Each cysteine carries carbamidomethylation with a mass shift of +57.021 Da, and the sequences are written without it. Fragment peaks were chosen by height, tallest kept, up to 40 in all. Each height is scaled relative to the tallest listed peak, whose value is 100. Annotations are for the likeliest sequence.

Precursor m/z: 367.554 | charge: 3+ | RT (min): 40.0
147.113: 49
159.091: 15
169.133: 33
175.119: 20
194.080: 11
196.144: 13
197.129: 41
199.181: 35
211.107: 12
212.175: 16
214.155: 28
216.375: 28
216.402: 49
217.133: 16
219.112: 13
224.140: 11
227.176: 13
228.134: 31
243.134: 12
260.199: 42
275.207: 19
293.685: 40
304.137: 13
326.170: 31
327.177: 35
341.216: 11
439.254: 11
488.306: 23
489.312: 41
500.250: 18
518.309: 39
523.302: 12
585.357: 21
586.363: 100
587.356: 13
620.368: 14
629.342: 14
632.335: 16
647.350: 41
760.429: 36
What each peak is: 147.113 -> y1, 647.350 -> y5, 518.309 -> y4, 760.429 -> y6, 228.134 -> b2, 275.207 -> y2, 159.091 -> imm. W, 629.342 -> y5-H2O, 211.107 -> b2-NH3, 341.216 -> b3
Sequence: VQILEGWKK (confidence 99%)
Formula: C52H85N13O13
Calculated mass: 1099.6390 Da
Backbone bonds with an ion: 6 of 8
Species: Bos taurus

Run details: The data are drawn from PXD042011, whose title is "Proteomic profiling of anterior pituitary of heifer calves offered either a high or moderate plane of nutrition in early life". The sample analysed here came from Bos taurus. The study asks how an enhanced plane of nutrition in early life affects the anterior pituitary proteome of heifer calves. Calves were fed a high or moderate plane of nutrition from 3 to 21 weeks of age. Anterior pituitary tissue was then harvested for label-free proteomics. Sample details: material: anterior pituitary; time: 21 weeks of age. Protease used: trypsin. The instrument was Q Exactive HF, and the fragmentation method was HCD.